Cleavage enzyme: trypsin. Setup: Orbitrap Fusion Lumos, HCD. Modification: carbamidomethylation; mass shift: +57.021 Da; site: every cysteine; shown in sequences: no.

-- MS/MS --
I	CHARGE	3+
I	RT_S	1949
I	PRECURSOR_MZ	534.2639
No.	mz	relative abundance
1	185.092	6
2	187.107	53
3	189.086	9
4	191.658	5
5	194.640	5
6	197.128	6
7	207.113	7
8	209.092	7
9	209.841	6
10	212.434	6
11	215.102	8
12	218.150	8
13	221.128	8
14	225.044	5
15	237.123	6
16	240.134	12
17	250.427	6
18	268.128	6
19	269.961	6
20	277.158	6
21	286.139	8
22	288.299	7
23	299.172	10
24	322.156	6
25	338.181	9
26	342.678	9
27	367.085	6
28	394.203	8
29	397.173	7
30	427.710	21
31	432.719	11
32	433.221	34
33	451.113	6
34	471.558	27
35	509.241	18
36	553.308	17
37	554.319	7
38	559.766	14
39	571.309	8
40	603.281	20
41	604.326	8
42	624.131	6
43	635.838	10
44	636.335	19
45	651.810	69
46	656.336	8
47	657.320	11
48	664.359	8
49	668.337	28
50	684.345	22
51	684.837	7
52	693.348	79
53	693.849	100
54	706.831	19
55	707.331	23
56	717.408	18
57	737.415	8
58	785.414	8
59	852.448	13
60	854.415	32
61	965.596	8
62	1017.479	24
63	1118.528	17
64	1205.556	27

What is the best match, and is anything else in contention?
GLQPSTYWDSKYR
Est. probability: 99%

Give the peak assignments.
268.13 (internal-PST-H2O), 277.16 (y4^2+), 286.14 (internal-PST), 299.17 (b3), 338.18 (y2), 427.71 (y6^2+), 509.24 (y7^2+), 553.31 (y4), 559.77 (y8^2+), 603.28 (y9^2+), 651.81 (y10^2+), 668.34 (y5), 706.83 (y11-H2O^2+), 707.33 (y11-NH3^2+), 854.42 (y6), 1017.48 (y7), 1118.53 (y8), 1205.56 (y9)

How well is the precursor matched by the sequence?
Calculation gives m/z 534.2633, hence an error of +1.1 ppm.

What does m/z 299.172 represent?
The signal at m/z 299.172 is annotated b3: the first 3 residues (GLQ), charge 1+.